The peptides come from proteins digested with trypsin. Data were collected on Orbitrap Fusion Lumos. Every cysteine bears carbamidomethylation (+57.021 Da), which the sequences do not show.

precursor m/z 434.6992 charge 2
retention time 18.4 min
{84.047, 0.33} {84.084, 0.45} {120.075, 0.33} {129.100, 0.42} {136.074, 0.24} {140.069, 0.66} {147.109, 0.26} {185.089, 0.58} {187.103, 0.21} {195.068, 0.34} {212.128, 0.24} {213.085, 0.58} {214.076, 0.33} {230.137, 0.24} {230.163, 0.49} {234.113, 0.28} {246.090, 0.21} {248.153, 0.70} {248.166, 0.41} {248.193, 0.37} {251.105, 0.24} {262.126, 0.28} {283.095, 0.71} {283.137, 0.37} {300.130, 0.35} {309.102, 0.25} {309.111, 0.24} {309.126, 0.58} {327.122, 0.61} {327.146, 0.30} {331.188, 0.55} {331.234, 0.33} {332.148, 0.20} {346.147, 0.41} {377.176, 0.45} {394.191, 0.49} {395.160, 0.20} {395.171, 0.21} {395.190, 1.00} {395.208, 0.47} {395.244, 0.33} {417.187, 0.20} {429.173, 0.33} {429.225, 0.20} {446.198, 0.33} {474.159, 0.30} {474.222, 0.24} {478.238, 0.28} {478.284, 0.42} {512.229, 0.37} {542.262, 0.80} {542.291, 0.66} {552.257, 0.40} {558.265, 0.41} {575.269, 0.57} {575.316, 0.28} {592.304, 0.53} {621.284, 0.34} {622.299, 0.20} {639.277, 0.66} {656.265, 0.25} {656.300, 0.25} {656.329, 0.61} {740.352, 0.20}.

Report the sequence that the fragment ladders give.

The precursor, m/z 434.6992 with charge state 2+, has neutral mass 867.384 Da.

y ions read from the C-terminal end; the starting point is water plus a proton (19.018):
y1 147.109: +128.091 = K
y2 248.166: +101.057 = T
y3 395.190: +147.024 = M(+15.99)
y4 542.262: +147.072 = F
y5 656.300: +114.038 = N
From: last y ion; to: whole peptide (MH+); difference: 212.09 = a mass that would fit D + P

b ions: N-terminus first, starting mass one proton (1.007):
b2 213.085: +212.078 = a mass that would fit D + P
b3 327.122: +114.037 = N

The steps fix {212.078}NFM(ox)TK, where a mass stands for residues that they leave open.

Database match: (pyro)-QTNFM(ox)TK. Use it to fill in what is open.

212.078 Da is (pyro)-QT, whose residues add up to 212.080.
Total: 867.380 Da calculated, 867.384 Da from the precursor.

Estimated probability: 99%
Explained peaks: a1 at 84.047 | y1-H2O at 129.100 | y1 at 147.109 | a2 at 185.089 | b2-H2O at 195.068 | b2 at 213.085 | y2 at 248.166 | b3-H2O at 309.126 | b3 at 327.122 | y3-CH4SO at 331.188 | y3-H2O at 377.176 | y3 at 395.190 | y4 at 542.262 | y5-CH4SO at 592.304 | y5-NH3 at 639.277 | y5 at 656.300